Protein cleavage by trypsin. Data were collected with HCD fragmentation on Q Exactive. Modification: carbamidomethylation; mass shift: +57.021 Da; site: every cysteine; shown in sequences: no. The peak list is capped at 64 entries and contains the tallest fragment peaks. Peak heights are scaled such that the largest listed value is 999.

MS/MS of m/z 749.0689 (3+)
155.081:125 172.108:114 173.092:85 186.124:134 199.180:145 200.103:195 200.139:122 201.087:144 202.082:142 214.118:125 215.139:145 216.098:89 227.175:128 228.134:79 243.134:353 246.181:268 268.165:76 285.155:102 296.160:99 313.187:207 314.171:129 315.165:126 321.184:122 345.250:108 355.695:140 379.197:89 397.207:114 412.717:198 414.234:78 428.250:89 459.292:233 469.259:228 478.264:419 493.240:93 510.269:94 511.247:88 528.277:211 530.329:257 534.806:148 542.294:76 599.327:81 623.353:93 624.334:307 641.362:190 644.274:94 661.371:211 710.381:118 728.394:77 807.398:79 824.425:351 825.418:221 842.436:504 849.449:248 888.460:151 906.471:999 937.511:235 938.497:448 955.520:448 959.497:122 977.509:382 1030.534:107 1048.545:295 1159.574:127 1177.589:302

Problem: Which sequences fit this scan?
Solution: QALTNLSNLLEAAGTSMANVVK
Match confidence: 99%

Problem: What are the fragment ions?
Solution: 172.108 a2, 173.092 internal EA-28, 186.124 internal NV-28, 199.180 internal LL-28, 200.103 b2, 200.139 internal NL-28, 201.087 internal EA, 202.082 internal SN, 214.118 internal NV, 215.139 internal LT, 216.098 internal TN, 227.175 internal LL, 228.134 internal NL, 243.134 internal LE, 246.181 y2, 285.155 internal ANV, 296.160 b3-17, 313.187 b3, 314.171 internal LEA, 315.165 internal NLS, 345.250 y3, 397.207 b4-17, 414.234 b4, 428.250 internal LSNL, 459.292 y4, 510.269 b5-18, 511.247 b5-17, 528.277 b5, 530.329 y5, 623.353 b6-18, 624.334 b6-17, 641.362 b6, 661.371 y6, 710.381 b7-18, 728.394 b7, 824.425 b8-18, 842.436 b8, 849.449 y8, 888.460 y9-18, 906.471 y9, 937.511 b9-18, 938.497 b9-17, 955.520 b9, 959.497 y10-18, 977.509 y10, 1030.534 y11-18, 1048.545 y11, 1159.574 y12-18, 1177.589 y12

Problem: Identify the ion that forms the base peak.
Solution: The signal at m/z 906.471 is annotated y9: the last 9 residues (GTSMANVVK), charge 1+.